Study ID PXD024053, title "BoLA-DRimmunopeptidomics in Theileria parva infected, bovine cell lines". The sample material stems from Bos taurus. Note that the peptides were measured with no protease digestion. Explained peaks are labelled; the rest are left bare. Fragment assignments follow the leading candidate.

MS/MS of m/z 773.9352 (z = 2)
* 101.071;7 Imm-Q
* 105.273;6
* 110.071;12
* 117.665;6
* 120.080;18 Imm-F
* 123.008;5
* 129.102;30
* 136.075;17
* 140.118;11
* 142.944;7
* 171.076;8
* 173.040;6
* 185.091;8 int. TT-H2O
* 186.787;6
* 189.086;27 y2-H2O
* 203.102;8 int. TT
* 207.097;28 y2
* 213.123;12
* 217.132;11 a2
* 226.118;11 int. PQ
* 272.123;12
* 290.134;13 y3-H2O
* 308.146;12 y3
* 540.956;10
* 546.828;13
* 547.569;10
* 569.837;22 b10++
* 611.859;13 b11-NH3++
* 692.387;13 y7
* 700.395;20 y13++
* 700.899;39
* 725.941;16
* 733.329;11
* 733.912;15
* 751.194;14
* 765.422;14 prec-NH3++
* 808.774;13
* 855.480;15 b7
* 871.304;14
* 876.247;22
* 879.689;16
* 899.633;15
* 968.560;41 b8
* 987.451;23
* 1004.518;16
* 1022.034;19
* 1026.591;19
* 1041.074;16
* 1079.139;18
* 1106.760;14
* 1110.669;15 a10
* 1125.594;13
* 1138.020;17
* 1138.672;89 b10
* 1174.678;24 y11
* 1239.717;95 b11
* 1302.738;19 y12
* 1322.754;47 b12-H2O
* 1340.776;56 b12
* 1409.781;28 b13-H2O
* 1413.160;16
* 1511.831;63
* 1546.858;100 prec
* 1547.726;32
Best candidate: FPQNLRVIGLTTST
Reliability: firm
Modifications: none | Chemical formula: C69H115N19O21 | Calculated monoisotopic mass: 1545.8515 Da | Share of listed intensity explained: 55% | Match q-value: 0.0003 | Taxon: Bos taurus | Observed mass: 1545.856 Da | Order taken from the database: N4-V7, G9-L10, S13-T14